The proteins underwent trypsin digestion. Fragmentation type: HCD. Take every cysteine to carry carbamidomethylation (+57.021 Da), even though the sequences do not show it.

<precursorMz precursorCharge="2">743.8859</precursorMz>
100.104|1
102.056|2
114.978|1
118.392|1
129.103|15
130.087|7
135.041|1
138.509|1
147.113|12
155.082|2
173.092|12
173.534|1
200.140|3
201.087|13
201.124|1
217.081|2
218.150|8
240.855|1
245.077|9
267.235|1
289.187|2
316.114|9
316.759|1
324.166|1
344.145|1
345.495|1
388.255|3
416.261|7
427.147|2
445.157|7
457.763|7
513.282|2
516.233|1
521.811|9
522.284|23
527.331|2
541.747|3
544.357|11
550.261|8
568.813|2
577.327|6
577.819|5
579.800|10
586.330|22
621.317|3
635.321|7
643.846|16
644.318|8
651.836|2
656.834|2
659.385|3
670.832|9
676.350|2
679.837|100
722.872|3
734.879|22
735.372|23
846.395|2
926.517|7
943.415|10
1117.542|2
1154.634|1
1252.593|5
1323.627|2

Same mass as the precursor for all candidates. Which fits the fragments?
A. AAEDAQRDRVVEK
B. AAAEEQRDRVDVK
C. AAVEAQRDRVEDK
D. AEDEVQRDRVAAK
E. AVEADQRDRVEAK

The answer is D. The counts of b and y ions that match are 2 for A, 2 for B, 2 for C, 15 for D and 4 for E.

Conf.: 99%
Peak labels:
ion	m/z
y1	147.113
y2	218.150
y3	289.187
y4	388.255
y5	544.357
y6	659.385
y9(2+)	521.811
y10(2+)	586.330
y11(2+)	643.846
b2	201.087
b3	316.114
b4	445.157
b8	943.415
b9(2+)	550.261
b12(2+)	670.832
y1-H2O	129.103
y1-NH3	130.087
y2-H2O	200.140
y2-NH3	201.124
y5-NH3	527.331
y8-NH3	926.517
y10-NH3	1154.634
y10-H2O(2+)	577.327
y10-NH3(2+)	577.819
b4-H2O	427.147
b9-NH3(2+)	541.747
b11-NH3	1252.593
b12-NH3	1323.627
a2	173.092
parent-H2O(2+)	734.879
parent-NH3(2+)	735.372
internal-ED-CO	217.081
internal-ED	245.077
internal-DEV	344.145
internal-EVQR	513.282
E immonium	102.056